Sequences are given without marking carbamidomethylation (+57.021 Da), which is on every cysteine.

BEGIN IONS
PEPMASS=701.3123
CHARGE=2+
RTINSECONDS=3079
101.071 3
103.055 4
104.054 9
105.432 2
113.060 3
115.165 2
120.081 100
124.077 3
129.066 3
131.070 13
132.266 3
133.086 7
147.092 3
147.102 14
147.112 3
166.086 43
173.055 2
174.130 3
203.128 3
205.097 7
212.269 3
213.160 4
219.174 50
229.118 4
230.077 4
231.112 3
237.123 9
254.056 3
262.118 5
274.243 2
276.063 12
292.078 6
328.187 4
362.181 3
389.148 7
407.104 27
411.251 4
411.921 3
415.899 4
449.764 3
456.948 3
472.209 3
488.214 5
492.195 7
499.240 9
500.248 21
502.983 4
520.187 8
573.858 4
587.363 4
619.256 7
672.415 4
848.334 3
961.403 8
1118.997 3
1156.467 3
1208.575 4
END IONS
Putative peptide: MCDLVLDGGFGAF - firm, 99%
Elemental formula: C62H92N14O19S2
Termini: one end was not made by the enzyme
Order not shown by the fragments: M1-C2, L6-G9, F10-G11
Peak annotations: [(101.071, "GA-CO internal"), (104.054, "immonium M"), (120.081, "immonium F"), (129.066, "GA internal"), (166.086, "y(1)"), (173.055, "DG internal"), (205.097, "GF internal"), (213.160, "LV internal"), (229.118, "DL internal"), (230.077, "DGG internal"), (237.123, "y(2)"), (262.118, "GGF internal"), (276.063, "CD internal"), (292.078, "b(2)"), (328.187, "DLV internal"), (389.148, "CDL internal"), (407.104, "b(3)"), (488.214, "CDLV internal"), (492.195, "a(4)"), (520.187, "b(4)"), (619.256, "b(5)"), (961.403, "b(9)")]

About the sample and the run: Digestion enzyme: trypsin. Fragmentation was carried out by HCD, with Q Exactive HF as the instrument.